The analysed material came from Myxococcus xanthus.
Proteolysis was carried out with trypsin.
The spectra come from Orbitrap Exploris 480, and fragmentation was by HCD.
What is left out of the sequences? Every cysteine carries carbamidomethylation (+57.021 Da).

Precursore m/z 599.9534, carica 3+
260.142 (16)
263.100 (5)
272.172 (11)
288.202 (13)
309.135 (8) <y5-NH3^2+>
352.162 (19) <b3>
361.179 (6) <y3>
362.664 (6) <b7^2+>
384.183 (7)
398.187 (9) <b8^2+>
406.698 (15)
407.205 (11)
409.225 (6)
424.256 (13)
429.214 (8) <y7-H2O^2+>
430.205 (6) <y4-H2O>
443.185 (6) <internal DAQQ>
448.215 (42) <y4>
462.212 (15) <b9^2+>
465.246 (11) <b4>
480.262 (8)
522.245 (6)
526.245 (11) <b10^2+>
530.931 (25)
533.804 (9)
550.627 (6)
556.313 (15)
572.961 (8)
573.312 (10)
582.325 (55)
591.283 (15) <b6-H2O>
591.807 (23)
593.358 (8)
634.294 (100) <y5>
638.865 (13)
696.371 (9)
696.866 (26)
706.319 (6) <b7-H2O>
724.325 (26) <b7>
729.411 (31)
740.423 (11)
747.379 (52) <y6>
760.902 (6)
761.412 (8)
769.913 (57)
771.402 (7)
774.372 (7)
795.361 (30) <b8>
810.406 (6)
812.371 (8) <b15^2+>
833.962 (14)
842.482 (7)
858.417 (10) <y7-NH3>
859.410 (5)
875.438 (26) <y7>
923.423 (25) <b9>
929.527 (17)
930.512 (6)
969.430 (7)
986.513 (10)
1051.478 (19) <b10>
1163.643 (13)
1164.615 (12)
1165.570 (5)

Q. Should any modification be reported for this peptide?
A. The answer is no.

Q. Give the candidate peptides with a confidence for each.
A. VDHIGSDAQQLWSDAR [confident, 99%]

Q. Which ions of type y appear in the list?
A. y3, y4, y5, y6 and y7.

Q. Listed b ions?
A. b3, b4, b7, b8, b9, b10 and b15.

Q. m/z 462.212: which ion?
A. The peak at m/z 462.212 is b9^2+: the first 9 residues (VDHIGSDAQ), charge 2+.

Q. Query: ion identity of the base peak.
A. At m/z 634.294 the ion is y5, which denotes the last 5 residues (WSDAR), charge 1+.